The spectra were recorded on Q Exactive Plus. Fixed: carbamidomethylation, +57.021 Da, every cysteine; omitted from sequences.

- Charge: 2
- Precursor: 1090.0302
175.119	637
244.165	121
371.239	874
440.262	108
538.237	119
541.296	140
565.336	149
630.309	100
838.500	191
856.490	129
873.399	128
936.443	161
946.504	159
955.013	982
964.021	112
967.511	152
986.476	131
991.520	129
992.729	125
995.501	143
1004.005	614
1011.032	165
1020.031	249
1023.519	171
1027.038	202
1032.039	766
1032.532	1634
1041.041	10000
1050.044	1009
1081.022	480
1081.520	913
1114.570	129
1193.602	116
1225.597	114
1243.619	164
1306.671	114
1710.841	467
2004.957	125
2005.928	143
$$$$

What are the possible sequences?
GDKSELNEIKENQRS[+79.9663]PVR
Est. probability: 99%

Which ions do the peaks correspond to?
y1+ (175.119), y3+ (371.239), y4-H3PO4+ (440.262), y4+ (538.237), b6+ (630.309), b8+ (873.399), y7+ (936.443), y16-H3PO4++ (955.013), y8-H3PO4+ (967.511), b9+ (986.476), y16-NH3++ (995.501), y16++ (1004.005), p-H3PO4++ (1041.041), p-H2O++ (1081.022), p-NH3++ (1081.520), b10+ (1114.570), y9+ (1193.602), b11-H2O+ (1225.597), b11+ (1243.619), y10+ (1306.671), b15-H3PO4+ (1710.841), b17+ (2004.957), b17+ 13C (2005.928)

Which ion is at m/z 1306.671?
The annotation at m/z 1306.671 is y10+, which stands for the last 10 residues (IKENQRSPVR), charge 1+.